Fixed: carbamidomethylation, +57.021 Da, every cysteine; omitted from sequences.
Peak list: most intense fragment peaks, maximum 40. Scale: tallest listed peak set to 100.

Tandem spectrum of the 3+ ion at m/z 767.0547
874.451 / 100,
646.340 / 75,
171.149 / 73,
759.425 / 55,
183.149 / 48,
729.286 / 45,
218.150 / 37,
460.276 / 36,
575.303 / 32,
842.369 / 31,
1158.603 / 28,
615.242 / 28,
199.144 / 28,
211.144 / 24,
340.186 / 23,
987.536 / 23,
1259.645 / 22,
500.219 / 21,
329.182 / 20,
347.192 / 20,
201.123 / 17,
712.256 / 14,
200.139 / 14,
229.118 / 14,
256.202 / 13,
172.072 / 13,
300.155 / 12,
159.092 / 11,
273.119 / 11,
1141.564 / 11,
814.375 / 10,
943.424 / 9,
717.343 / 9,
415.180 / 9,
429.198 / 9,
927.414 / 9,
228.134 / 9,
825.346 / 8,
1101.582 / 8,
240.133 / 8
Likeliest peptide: VVPIECDNLTGNLDIADLEAK 0.99
Chemical formula: C98H163N25O36S; Matched intensity: 88%; Backbone bonds with an ion: 12 of 20; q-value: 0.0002; Measured neutral mass: 2298.142 Da
Ion assignments: [(218.150, "y(2)"), (347.192, "y(3)"), (460.276, "y(4)"), (575.303, "y(5)"), (646.340, "y(6)"), (759.425, "y(7)"), (874.451, "y(8)"), (987.536, "y(9)"), (1101.582, "y(10)"), (1158.603, "y(11)"), (1259.645, "y(12)"), (199.144, "b(2)"), (1141.564, "b(10)"), (200.139, "y(2)-H2O"), (201.123, "y(2)-NH3"), (329.182, "y(3)-H2O"), (171.149, "a(2)"), (172.072, "GN internal"), (183.149, "PI-CO internal"), (211.144, "PI internal"), (228.134, "NL internal"), (229.118, "LD internal"), (273.119, "TGN internal"), (300.155, "DIA internal"), (340.186, "PIE internal"), (415.180, "DIAD internal"), (429.198, "ADLE internal"), (500.219, "PIEC internal"), (615.242, "PIECD internal"), (729.286, "PIECDN internal")]

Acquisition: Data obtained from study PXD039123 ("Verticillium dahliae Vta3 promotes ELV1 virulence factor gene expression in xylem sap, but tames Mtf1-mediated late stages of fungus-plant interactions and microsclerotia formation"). Biological source: Verticillium dahliae JR2. Recorded for this sample: strain: JR2; material: mycelium; medium: potato dextrose medium; time: 5 days growth; extract: GFP-Trap pull-down eluate. enzyme=trypsin. What were the spectra measured on? Q Exactive HF. Processing: isotope clusters collapsed and converted to charge 1; other peaks left as measured.